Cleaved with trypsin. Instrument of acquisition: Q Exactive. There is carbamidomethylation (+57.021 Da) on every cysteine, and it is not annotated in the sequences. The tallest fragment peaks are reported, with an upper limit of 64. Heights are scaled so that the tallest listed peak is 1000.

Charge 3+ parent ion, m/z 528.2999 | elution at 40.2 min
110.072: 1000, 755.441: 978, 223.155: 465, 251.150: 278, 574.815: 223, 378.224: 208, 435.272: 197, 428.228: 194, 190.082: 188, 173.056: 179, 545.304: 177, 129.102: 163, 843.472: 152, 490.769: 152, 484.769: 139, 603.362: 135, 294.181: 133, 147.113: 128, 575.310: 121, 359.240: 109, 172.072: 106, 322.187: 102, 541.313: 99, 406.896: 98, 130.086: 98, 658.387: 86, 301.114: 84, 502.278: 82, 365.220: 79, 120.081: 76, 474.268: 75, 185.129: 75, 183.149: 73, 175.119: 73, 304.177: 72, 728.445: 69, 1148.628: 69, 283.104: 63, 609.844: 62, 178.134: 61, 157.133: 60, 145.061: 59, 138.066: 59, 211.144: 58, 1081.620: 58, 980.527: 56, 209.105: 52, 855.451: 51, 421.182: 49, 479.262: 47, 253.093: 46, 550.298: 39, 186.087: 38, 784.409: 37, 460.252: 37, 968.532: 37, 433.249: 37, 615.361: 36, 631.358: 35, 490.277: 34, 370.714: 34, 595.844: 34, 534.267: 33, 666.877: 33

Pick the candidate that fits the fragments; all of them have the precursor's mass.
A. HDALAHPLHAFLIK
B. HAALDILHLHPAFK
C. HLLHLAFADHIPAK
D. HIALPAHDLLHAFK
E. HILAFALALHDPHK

Option D. Compare the matched b and y ions: 5 for A, 6 for B, 3 for C, 25 for D and 6 for E.

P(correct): 99%
Fragment annotation:
110.07,immonium H
120.08,immonium F
129.10,y_1-18
130.09,y_1-17
147.11,y_1
157.13,internal-IA-28
183.15,internal-LP-28
185.13,internal-IA
209.11,internal-AH
211.14,internal-LP
223.16,a_2
251.15,b_2
253.09,internal-HD
294.18,y_2
304.18,b_3-18
322.19,b_3
365.22,y_3
370.71,b_7^2
421.18,internal-PAHD
428.23,b_8^2
435.27,b_4
479.26,internal-HDLL
484.77,b_9^2
490.77,y_8^2
502.28,y_4
534.27,internal-PAHDL
541.31,b_10^2
574.82,y_10^2
603.36,b_6
609.84,b_11^2
615.36,y_5
631.36,y_11^2
666.88,y_12^2
728.45,y_6
843.47,y_7
855.45,b_8
968.53,b_9
980.53,y_8
1081.62,b_10
1148.63,y_10
Probable second peptide in the scan: DGQPLADALR (2+, m/z 528.28): b_2 173.06, y_1 175.12, b_3 301.11, y_3 359.24, y_4 474.27, y_5 545.30, y_6 658.39, y_7 755.44